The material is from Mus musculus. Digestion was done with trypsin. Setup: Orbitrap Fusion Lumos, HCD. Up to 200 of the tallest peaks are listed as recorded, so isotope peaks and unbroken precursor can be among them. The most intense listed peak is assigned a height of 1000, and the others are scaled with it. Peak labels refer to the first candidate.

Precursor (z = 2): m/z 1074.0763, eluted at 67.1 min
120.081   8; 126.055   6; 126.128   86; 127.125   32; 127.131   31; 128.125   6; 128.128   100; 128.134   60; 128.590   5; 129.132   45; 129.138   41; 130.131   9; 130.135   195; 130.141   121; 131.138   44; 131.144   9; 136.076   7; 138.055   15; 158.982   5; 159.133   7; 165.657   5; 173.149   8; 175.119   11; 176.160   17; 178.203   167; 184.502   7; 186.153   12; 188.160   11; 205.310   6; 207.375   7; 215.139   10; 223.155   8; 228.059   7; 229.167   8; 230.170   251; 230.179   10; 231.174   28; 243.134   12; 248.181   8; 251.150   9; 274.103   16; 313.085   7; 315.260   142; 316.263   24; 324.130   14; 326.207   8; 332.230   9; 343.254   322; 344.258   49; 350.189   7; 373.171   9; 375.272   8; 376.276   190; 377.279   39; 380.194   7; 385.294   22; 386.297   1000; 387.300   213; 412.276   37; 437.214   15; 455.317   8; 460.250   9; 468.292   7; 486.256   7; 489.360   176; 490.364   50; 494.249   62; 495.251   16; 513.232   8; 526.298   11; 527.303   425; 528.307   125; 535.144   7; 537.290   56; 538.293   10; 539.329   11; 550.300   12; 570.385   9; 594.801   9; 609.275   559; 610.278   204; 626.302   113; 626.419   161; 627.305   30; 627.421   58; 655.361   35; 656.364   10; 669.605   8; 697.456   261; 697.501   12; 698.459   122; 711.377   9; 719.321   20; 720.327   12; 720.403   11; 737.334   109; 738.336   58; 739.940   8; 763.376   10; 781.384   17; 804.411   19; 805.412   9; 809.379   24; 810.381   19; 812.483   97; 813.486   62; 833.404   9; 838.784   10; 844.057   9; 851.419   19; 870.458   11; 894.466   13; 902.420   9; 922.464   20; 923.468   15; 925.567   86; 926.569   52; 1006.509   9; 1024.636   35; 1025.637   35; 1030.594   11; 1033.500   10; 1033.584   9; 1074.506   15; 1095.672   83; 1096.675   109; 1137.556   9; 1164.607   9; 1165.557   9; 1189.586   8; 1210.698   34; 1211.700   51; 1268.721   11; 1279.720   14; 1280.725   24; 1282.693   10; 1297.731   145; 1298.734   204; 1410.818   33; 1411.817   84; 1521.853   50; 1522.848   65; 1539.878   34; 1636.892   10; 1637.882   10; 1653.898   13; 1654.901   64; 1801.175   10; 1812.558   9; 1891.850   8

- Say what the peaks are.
  126.128  tag reporter
127.125  tag reporter
127.131  tag reporter
128.125  tag reporter
128.128  tag reporter
128.134  tag reporter
129.132  tag reporter
129.138  tag reporter
130.131  tag reporter
130.135  tag reporter
130.141  tag reporter
131.138  tag reporter
131.144  tag reporter
223.155  HL-CO internal
230.170  whole tag
231.174  whole tag isotope
251.150  HL internal
274.103  SDA internal
315.260  a1+
316.263  a1+ isotope
324.130  DAH internal
343.254  b1+
344.258  b1+ isotope
373.171  SDAV internal
376.276  y1+
377.279  y1+ isotope
437.214  LDAH internal
489.360  y2+
490.364  y2+ isotope
494.249  b2+
495.251  b2+ isotope
539.329  y8-H2O++
609.275  b3+
610.278  b3+ isotope
626.419  y3+
627.421  y3+ isotope
697.456  y4+
698.459  y4+ isotope
719.321  b4-H2O+
720.327  b4-H2O+ isotope
737.334  b4+
738.336  b4+ isotope
812.483  y5+
813.486  y5+ isotope
925.567  y6+
926.569  y6+ isotope
1024.636  y7+
1025.637  y7+ isotope
1095.672  y8+
1096.675  y8+ isotope
1210.698  y9+
1211.700  y9+ isotope
1279.720  y10-H2O+
1297.731  y10+
1298.734  y10+ isotope
1410.818  y11+
1521.853  y12-NH3+
1522.848  y12-NH3+ isotope
1653.898  y13+

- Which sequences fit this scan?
  1. [TMT6plex]-IC[Trioxidation]DQISDAVLDAHLK[TMT6plex] (0.90)

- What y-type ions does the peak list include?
  y1, y2, y3, y4, y5, y6, y7, y8, y9, y10, y11 and y13.

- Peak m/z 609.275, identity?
  m/z: 609.275 | Ion: b3+ | Description: the first 3 residues (ICD), charge 1+